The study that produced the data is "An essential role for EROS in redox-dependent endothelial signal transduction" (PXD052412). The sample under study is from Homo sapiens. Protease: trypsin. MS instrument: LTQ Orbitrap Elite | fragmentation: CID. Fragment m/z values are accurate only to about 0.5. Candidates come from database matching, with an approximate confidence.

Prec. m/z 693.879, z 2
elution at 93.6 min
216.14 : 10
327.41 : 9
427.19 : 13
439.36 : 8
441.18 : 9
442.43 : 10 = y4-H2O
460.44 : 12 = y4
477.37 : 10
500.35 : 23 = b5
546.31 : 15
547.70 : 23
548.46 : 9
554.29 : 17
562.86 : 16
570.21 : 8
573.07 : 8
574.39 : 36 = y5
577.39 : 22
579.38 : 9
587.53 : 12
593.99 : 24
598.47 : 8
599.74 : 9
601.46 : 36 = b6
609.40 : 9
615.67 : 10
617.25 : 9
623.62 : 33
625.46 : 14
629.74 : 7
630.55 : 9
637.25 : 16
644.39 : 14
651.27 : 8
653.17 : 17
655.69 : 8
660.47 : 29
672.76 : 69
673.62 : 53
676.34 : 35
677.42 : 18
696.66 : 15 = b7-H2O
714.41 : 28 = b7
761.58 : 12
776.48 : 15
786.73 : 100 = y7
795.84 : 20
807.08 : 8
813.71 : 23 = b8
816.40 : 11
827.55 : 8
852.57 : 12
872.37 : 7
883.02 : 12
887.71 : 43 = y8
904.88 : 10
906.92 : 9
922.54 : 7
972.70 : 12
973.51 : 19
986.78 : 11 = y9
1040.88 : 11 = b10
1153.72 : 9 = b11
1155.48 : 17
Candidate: GVDEVTIVNILTN
Reliability: 99%
PTMs: none | Formula: C60H103N15O22 | Calculated mass: 1385.7402 Da | Share of listed intensity explained: 31% | Cleavages seen: 8 of 12 | Protein's organism: Homo sapiens | Neutral mass: 1385.743 Da | Peptide ends: one end was not made by the enzyme | Order not fixed by the main ion series: G1-E4, T12-N13